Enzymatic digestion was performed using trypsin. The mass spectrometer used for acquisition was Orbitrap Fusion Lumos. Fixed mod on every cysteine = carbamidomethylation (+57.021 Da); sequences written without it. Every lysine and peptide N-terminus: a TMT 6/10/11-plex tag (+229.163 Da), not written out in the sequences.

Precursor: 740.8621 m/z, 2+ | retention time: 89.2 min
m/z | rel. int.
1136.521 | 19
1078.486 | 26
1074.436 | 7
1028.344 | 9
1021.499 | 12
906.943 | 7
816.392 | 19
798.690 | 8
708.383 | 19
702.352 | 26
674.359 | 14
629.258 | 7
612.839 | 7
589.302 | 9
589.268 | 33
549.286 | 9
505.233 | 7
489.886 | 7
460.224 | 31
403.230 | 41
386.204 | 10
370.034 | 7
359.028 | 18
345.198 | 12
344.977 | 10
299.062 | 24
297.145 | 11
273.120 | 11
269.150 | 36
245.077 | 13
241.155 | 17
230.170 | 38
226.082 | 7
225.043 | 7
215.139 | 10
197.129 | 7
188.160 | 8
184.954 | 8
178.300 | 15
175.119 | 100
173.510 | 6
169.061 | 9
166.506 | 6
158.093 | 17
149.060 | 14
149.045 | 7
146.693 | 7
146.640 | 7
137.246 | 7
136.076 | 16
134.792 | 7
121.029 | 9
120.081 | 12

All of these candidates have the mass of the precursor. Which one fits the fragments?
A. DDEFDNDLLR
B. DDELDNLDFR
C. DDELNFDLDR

DDELNFDLDR, option C. Count of matched b and y ions: 6 for A, 7 for B and 10 for C.

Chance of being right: 0.99
Peak identities: {"175.119": "y(1)", "403.230": "y(3)", "1021.499": "y(8)", "1136.521": "y(9)", "345.198": "b(1)", "460.224": "b(2)", "589.268": "b(3)", "702.352": "b(4)", "816.392": "b(5)", "1078.486": "b(7)", "158.093": "y(1)-NH3", "273.120": "y(2)-NH3", "386.204": "y(3)-NH3", "674.359": "a(4)", "245.077": "int(DE)", "120.081": "Imm-F", "230.170": "whole tag"}